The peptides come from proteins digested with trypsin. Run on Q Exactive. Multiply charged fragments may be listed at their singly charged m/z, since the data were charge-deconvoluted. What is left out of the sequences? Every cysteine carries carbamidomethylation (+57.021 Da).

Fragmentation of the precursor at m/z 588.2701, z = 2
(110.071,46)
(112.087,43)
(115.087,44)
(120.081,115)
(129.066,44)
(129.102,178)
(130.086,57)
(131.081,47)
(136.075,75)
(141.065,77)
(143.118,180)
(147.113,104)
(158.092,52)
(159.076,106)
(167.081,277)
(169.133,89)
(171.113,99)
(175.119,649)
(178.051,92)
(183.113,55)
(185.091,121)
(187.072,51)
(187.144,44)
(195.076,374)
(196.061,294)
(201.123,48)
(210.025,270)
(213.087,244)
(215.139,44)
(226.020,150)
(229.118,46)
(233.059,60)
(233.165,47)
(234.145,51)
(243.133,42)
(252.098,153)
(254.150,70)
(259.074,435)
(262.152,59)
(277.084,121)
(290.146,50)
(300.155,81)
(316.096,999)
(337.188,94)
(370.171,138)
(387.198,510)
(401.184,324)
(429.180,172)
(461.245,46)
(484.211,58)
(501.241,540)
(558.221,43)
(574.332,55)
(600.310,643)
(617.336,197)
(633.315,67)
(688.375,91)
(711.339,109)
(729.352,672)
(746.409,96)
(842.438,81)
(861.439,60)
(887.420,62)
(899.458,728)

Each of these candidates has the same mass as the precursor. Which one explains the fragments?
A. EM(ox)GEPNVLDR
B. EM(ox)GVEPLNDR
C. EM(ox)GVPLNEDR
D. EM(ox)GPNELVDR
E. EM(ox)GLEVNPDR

Best fit: E

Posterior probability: 99%
Interpreted peaks: 175.119: y1 | 290.146: y2 | 387.198: y3 | 501.241: y4 | 600.310: y5 | 729.352: y6 | 842.438: y7 | 899.458: y8 | 277.084: b2 | 158.092: y1-NH3 | 370.171: y3-NH3 | 484.211: y4-NH3 | 711.339: y6-H2O | 213.087: b2-CH4SO | 259.074: b2-H2O | 316.096: b3-H2O | 429.180: b4-H2O | 558.221: b5-H2O | 143.118: internal GL-CO | 171.113: internal GL | 201.123: internal EV-CO | 215.139: internal LE-CO | 229.118: internal EV | 243.133: internal LE | 300.155: internal GLE | 112.087: Imm-R-NH3